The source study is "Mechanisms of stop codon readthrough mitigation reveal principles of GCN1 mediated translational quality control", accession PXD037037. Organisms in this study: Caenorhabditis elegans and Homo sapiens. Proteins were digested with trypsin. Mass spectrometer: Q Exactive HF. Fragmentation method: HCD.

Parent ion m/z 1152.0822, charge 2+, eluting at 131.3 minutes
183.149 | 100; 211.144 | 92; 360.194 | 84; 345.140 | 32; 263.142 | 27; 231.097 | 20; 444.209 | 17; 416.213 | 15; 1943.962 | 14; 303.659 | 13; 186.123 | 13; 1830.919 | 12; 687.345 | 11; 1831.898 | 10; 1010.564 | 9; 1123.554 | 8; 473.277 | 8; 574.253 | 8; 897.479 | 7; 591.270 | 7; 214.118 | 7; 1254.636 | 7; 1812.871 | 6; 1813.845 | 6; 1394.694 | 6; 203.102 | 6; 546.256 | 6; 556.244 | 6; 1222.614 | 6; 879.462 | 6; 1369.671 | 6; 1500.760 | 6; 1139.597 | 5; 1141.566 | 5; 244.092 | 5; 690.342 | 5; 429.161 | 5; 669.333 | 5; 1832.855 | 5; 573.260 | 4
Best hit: TENVFVDEPLIHATTYIPLM
P(correct): 90%
Mods: none
Calculated monoisotopic mass: 2302.1555 Da
Precursor mass error: -2.5 ppm
Neutral mass: 2302.150 Da
Specificity: one end was not made by the enzyme
Stretches of unproven order: T1-E2, D7-H12, A13-Y16, L19-M20
Peak labels: 183.149 [int(PL-CO)], 186.123 [int(NV-CO)], 203.102 [a2], 211.144 [int(PL)], 214.118 [int(NV)], 231.097 [b2], 244.092 [int(EN)], 263.142 [y2], 345.140 [b3], 360.194 [y3], 416.213 [a4], 444.209 [b4], 473.277 [y4], 573.260 [b5-H2O], 574.253 [b5-NH3], 591.270 [b5], 690.342 [b6], 1394.694 [b12], 1812.871 [b16-H2O], 1813.845 [b16-NH3], 1943.962 [b17]